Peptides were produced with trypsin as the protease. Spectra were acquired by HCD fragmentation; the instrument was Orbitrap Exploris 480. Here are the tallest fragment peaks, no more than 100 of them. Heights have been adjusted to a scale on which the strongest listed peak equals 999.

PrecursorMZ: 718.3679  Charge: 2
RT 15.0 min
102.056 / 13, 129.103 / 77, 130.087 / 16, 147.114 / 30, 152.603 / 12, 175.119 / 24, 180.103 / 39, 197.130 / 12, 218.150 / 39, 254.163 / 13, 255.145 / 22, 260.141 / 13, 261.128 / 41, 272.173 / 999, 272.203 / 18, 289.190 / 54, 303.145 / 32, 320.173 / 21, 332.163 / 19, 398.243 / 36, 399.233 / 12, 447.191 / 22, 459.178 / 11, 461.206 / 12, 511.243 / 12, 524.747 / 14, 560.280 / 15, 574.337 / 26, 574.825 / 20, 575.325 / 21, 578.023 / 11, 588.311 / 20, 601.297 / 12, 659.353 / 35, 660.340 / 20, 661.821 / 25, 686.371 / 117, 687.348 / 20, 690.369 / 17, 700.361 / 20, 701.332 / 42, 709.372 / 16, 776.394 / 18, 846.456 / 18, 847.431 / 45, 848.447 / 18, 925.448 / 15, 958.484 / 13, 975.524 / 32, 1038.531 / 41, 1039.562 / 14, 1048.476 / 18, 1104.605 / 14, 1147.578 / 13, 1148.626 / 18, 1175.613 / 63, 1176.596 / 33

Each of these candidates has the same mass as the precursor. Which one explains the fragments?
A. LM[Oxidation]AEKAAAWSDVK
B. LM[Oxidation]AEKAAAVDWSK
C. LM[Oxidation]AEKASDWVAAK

(C)
Matched b and y ions stand at 11 for A, 11 for B and 16 for C.

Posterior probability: 0.99
Matched peaks:
y1: 147.114
y2: 218.150
y3: 289.190
y5: 574.337
y7: 776.394
y8: 847.431
y9: 975.524
y11: 1175.613
y11^2: 588.311
y12^2: 661.821
b2: 261.128
b3: 332.163
b4: 461.206
b6: 660.340
b9: 1048.476
b9^2: 524.747
y1-18: 129.103
y1-17: 130.087
y9-17: 958.484
b2-64: 197.130
precursor-64^2: 686.371
precursor-18^2: 709.372
immonium E: 102.056